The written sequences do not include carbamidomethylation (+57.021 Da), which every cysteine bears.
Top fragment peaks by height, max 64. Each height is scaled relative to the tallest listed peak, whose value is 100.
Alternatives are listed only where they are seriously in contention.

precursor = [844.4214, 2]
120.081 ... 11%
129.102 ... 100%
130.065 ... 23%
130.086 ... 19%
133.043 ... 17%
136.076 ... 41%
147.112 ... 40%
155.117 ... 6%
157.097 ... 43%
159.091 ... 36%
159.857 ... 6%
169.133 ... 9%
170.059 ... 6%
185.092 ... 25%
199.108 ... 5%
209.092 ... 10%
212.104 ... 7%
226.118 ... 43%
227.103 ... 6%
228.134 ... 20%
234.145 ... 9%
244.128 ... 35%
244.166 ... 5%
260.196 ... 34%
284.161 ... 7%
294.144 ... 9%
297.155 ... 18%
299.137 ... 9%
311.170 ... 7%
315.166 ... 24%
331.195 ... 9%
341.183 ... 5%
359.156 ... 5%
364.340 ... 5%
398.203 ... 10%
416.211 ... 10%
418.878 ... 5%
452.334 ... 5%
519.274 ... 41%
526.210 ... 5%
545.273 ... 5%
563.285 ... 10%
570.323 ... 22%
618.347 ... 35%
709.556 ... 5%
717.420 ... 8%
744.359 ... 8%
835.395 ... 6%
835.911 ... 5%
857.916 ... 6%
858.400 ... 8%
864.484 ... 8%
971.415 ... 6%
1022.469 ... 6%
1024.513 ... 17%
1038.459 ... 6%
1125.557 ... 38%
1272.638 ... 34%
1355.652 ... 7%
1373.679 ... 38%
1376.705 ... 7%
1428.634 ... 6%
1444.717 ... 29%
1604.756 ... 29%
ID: DKATFTCFVVGSDLK [0.99]
Mods: only the fixed ones | Precursor error: -0.3 ppm | Cleavages seen: 11 of 14 | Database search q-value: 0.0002 | Measured neutral mass: 1686.828 Da | Order not shown by the fragments: D1-K2, G11-D13
Peaks accounted for:
m/z 147.112: y1
m/z 260.196: y2
m/z 519.274: y5
m/z 618.347: y6
m/z 717.420: y7
m/z 864.484: y8
m/z 1024.513: y9
m/z 1125.557: y10
m/z 1272.638: y11
m/z 1373.679: y12
m/z 1444.717: y13
m/z 244.128: b2
m/z 315.166: b3
m/z 416.211: b4
m/z 563.285: b5
m/z 971.415: b8
m/z 1428.634: b13
m/z 129.102: y1-H2O
m/z 130.086: y1-NH3
m/z 1355.652: y12-H2O
m/z 226.118: b2-H2O
m/z 227.103: b2-NH3
m/z 297.155: b3-H2O
m/z 398.203: b4-H2O
m/z 545.273: b5-H2O
m/z 835.911: parent-NH3^2
m/z 157.097: int(VG)
m/z 359.156: int(VGSD)
m/z 120.081: imm. F
m/z 133.043: imm. C(cam)

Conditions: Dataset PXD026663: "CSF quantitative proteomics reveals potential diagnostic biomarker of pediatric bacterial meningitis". Derived from Homo sapiens. The sample: material: cerebrospinal fluid. Proteins were digested with trypsin. Data acquired on Q Exactive. Fragments with a clear isotope pattern were recalculated as singly charged ions.